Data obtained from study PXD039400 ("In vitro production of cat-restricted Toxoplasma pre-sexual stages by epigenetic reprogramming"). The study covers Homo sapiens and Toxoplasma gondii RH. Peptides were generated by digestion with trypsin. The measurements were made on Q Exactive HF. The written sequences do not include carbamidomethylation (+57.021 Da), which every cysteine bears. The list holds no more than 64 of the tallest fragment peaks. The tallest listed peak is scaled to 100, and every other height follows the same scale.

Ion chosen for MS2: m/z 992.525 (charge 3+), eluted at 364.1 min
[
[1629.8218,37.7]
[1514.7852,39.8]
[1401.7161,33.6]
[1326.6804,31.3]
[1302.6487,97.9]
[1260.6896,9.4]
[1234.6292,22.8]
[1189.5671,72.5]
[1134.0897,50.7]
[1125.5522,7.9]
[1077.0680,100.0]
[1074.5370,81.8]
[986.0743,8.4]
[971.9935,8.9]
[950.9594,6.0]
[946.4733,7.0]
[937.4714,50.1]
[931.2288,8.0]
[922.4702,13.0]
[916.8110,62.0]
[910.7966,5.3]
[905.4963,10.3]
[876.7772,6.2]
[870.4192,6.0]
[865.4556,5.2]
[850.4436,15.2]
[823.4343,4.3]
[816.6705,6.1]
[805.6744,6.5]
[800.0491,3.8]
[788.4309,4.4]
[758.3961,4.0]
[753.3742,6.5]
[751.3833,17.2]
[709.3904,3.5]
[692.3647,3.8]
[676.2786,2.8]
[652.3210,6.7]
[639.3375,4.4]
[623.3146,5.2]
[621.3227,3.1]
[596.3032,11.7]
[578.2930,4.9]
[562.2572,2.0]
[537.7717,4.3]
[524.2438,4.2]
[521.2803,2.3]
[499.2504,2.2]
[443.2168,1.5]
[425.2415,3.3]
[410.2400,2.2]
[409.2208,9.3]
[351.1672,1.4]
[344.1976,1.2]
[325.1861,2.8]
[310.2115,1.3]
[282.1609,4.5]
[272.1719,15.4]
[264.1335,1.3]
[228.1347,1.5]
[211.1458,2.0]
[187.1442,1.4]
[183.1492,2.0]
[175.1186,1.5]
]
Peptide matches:
* LGGPPSSINPLVDVDLVIDHSVQVDFSR	very high
Modified residues: none
Chemical formula: C132H211N35O43
Monoisotopic mass: 2974.5400 Da
Share of listed intensity explained: 78%
Cleavages seen: 20 of 27
Source protein: aconitate hydratase (BN1205_067770, B9Q836)
Stretches of unproven order: L1-G3, P5-S7, P10-L11, D13-V14, F26-S27
Annotation:
175.1186	y1
183.1492	internal PL-CO
211.1458	internal PL
228.1347	b3
310.2115	internal PLV
325.1861	b4
409.2208	y3
425.2415	internal PLVD
443.2168	internal DVDL
499.2504	internal PSSIN
524.2438	y4
537.7717	y9++
578.2930	b7-H2O
596.3032	b7
623.3146	y5
639.3375	internal PLVDVD
692.3647	y12-H2O++
709.3904	b8
751.3833	y6
823.4343	b9
850.4436	y7
916.8110	y25+++
922.4702	y16++
937.4714	y8
971.9935	y17++
1074.5370	y9
1077.0680	y19++
1134.0897	y20++
1189.5671	y10
1302.6487	y11
1401.7161	y12
1514.7852	y13
1629.8218	y14